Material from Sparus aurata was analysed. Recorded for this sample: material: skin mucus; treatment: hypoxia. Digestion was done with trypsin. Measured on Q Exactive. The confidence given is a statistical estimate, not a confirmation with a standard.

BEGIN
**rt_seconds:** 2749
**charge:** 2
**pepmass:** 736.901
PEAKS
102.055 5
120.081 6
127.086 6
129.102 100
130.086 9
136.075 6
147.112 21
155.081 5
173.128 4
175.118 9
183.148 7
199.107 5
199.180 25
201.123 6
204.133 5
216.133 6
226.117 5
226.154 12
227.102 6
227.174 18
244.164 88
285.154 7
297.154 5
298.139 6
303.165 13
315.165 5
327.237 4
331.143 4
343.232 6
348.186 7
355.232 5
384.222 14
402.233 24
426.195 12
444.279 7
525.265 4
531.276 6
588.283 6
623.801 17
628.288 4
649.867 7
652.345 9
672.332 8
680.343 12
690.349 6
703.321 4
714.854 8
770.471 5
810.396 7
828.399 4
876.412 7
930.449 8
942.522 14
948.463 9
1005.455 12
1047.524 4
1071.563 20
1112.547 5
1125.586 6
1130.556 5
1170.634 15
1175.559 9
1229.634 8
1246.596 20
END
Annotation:
- 147.11: y1+ +K
- 244.16: y2+ +P
- 343.23: y3+ +V
- 444.28: y4+ +T
- 770.47: y7+ +LNV
- 942.52: y9+ +GD
- 1071.56: y10+ +E
- 1170.63: y11+ +V
- 649.87: y12++ +K
- 303.17: b3+ +SSK
- 402.23: b4+ +V
- 531.28: b5+ +E
- 703.32: b7+ +GD
- 930.45: b9+ +LN
- 1130.56: b11+ +VT
- 1229.63: b12+ +V
- 129.10: y1-H2O+
- 130.09: y1-NH3+
- 226.15: y2-H2O+
- 285.15: b3-H2O+
- 384.22: b4-H2O+
- 1112.55: b11-H2O+
- 297.15: internal-NVT-H2O
- 315.17: internal-NVT
- 102.06: immonium E
Sequences that fit:
#1 SSKVEGDLNVTVPK, probability 0.99
Modified residues: none | Elemental formula: C63H109N17O23 | Protein match: AHNAK nucleoprotein (AHNAK, A0A671VWS5) | Protein positions: 514-527 | Taxon: Sparus aurata | Peptide ends: one end was not made by the enzyme | Residues the ladder does not order: G6-D7, L8-N9